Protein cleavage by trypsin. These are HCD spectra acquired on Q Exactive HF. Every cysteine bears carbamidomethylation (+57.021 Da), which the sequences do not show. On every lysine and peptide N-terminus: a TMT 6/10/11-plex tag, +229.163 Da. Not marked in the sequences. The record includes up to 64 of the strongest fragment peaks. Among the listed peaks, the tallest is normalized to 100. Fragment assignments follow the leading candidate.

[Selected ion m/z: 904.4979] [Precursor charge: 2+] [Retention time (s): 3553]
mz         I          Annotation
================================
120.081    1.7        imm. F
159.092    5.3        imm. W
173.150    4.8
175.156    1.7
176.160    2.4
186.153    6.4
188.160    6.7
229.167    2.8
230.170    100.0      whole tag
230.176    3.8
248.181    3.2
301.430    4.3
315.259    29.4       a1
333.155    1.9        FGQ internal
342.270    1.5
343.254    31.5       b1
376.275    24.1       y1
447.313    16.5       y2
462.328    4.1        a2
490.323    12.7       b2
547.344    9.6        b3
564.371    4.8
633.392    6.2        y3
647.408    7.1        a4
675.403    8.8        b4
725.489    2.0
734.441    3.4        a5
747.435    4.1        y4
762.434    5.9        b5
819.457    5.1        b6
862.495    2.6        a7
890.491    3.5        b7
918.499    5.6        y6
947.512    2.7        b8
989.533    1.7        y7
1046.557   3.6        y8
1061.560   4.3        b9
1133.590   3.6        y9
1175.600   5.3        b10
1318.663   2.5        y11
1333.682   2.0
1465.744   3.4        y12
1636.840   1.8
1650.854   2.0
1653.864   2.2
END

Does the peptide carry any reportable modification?
The answer is no.

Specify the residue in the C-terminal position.
The residue is lysine (K).

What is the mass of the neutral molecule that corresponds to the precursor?
It comes to 1806.981 Da, via (m/z − 1.00728) × 2.

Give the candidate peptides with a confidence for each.
IFGQSGAGNNWAK (very high)

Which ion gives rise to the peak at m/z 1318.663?
m/z 1318.663 is assigned as y11, that is, the last 11 residues (GQSGAGNNWAK), charge 1+.